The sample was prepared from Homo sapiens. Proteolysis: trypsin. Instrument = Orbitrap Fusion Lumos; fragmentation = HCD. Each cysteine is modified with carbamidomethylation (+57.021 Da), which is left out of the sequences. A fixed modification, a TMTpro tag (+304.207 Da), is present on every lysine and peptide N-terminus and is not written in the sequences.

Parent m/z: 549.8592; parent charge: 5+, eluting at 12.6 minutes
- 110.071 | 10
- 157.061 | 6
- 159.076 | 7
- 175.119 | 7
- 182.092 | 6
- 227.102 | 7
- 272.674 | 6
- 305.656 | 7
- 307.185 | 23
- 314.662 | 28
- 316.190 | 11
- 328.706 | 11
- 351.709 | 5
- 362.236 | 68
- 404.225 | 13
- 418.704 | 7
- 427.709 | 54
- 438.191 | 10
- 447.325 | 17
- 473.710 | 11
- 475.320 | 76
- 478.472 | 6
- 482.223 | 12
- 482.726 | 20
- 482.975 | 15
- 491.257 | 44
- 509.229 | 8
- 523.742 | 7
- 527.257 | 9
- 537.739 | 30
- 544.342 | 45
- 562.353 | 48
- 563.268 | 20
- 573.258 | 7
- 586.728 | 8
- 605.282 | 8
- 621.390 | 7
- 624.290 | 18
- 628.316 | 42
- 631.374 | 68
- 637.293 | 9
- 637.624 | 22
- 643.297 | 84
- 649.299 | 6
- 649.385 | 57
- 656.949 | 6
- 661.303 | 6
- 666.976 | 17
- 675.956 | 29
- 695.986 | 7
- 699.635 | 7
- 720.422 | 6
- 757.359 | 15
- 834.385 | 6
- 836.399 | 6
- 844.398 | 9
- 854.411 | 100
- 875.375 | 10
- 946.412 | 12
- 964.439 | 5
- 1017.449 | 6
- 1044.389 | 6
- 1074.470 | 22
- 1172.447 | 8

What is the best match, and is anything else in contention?
GLSSAGGGS[+79.9663]PHREDAQPEHSASAR, almost certain

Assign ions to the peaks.
y(1): 175.119
y(4): 404.225
y(5): 491.257
y(6): 628.316
y(6) 2+: 314.662
y(7): 757.359
y(8): 854.411
y(8) 2+: 427.709
y(10) 2+: 527.257
y(12) 2+: 649.299
y(15) 2+: 844.398
y(15) 3+: 563.268
y(18) 3+: 656.949
y(19) 3+: 675.956
y(20) 3+: 699.635
b(1): 362.236
b(2): 475.320
b(3): 562.353
b(4): 649.385
b(5): 720.422
y(6)-H2O 2+: 305.656
y(8)-H2O: 836.399
y(8)-H2O 2+: 418.704
y(19)-H3PO4 2+: 964.439
b(3)-H2O: 544.342
b(4)-H2O: 631.374
a(2): 447.325
a(4): 621.390
int(SA): 159.076
int(PE): 227.102
Imm-H: 110.071

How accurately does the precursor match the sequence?
theoretical_mz=549.8590; error=+0.3 ppm.

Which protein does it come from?
Transcription factor IIIB 90 kDa subunit (BRF1, Q92994), residues 545 to 568.

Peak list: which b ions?
b1, b2, b3, b4 and b5.

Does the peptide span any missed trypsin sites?
No cut occurred after R12, so the count is 1.